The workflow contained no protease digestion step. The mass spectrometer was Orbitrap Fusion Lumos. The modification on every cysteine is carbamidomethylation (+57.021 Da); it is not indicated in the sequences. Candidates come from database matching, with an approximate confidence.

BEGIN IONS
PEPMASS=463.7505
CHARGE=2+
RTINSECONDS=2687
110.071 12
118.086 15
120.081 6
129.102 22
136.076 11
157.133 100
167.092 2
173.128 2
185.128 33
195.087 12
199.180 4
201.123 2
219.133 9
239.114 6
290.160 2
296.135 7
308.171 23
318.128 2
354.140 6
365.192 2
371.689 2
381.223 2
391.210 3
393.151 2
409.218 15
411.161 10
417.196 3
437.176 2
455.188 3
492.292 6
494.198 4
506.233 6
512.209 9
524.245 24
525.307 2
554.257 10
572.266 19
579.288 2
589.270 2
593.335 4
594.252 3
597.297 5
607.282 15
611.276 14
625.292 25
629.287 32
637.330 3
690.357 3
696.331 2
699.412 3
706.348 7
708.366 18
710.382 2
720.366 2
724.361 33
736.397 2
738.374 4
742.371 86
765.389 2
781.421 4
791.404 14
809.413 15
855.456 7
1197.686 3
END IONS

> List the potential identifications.
ALLGHTDTV
Conf.: 99%

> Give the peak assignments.
110.071,immonium H
118.086,y1
157.133,a2
167.092,int(GH-CO)
185.128,b2
195.087,int(GH)
201.123,y2-H2O
219.133,y2
239.114,int(HT)
296.135,int(GHT)
308.171,int(LGH)
318.128,int(TDT)
354.140,int(HTD)
371.689,y7^2
409.218,int(LGHT)
411.161,int(GHTD)
417.196,y4-H2O
455.188,int(HTDT)
492.292,b5
554.257,y5-H2O
572.266,y5
593.335,b6
611.276,y6-H2O
629.287,y6
690.357,b7-H2O
708.366,b7
724.361,y7-H2O
742.371,y7
781.421,a8
791.404,b8-H2O
809.413,b8
855.456,y8

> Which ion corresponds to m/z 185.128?
Ion: b2. m/z: 185.128. Corresponds to the first 2 residues (AL), charge 1+.

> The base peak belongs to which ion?
It is a2 at m/z 157.133: the first 2 residues (AL), charge 1+, minus CO.

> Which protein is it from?
WD repeat and FYVE domain-containing protein 3 (WDFY3, Q8IZQ1, Homo sapiens), residues 3122 to 3130.